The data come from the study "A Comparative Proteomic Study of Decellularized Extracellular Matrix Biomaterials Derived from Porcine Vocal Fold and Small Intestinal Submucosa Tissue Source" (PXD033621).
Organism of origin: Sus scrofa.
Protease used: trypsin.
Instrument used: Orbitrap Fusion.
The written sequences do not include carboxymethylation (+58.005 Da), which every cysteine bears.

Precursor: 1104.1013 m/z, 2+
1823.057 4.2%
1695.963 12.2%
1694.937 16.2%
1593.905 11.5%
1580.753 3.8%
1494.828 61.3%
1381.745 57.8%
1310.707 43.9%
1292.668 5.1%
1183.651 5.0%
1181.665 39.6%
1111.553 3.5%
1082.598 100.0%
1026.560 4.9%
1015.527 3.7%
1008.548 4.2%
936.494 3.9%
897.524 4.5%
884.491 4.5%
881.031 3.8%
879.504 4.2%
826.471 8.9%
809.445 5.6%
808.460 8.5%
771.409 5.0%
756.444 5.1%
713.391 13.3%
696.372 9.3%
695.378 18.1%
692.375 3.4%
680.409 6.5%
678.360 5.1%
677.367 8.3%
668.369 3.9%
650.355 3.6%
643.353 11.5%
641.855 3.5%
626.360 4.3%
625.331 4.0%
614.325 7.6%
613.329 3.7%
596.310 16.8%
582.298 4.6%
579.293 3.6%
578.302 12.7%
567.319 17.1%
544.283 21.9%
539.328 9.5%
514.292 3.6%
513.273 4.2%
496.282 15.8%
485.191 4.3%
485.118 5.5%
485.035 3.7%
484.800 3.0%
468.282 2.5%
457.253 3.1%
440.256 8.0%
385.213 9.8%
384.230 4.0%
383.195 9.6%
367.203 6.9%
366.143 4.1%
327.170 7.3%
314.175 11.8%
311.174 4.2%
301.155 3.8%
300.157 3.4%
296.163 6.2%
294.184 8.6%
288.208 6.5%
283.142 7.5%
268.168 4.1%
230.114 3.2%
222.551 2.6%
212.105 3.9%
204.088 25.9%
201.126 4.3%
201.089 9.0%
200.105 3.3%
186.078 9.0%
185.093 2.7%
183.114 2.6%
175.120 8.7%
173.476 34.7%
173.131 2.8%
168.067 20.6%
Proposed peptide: EALAQTVLAEVPTQLVSYFK [99%]
Modified residues: none
Chemical formula: C102H163N23O31
Precursor error: -0.2 ppm
Share of listed intensity explained: 67%
Cleavages seen: 16 of 19
Order not shown by the fragments: E1-A2, P12-T13, F19-K20
Peak annotations:
  173.13 TV-CO internal
  183.11 TV-H2O internal
  200.11 AQ internal
  201.09 b(2)
  201.13 TV internal
  212.11 QT-H2O internal
  230.11 QT internal
  283.14 AQT-H2O internal
  294.18 y(2)
  296.16 b(3)-H2O
  300.16 AEV internal
  301.16 AQT internal
  314.18 b(3)
  327.17 PTQ internal
  367.20 b(4)-H2O
  384.23 ALAQ internal
  385.21 b(4)
  440.26 PTQL internal
  457.25 y(3)
  513.27 b(5)
  539.33 PTQLV internal
  544.28 y(4)
  596.31 b(6)-H2O
  614.33 b(6)
  625.33 y(5)-H2O
  626.36 PTQLVS internal
  643.35 y(5)
  695.38 b(7)-H2O
  696.37 b(7)-NH3
  713.39 b(7)
  756.44 y(6)
  808.46 b(8)-H2O
  809.45 b(8)-NH3
  826.47 b(8)
  879.50 b(9)-H2O
  884.49 y(7)
  897.52 b(9)
  1008.55 b(10)-H2O
  1026.56 b(10)
  1082.60 y(9)
  1181.67 y(10)
  1310.71 y(11)
  1381.75 y(12)
  1494.83 y(13)
  1593.91 y(14)
  1694.94 y(15)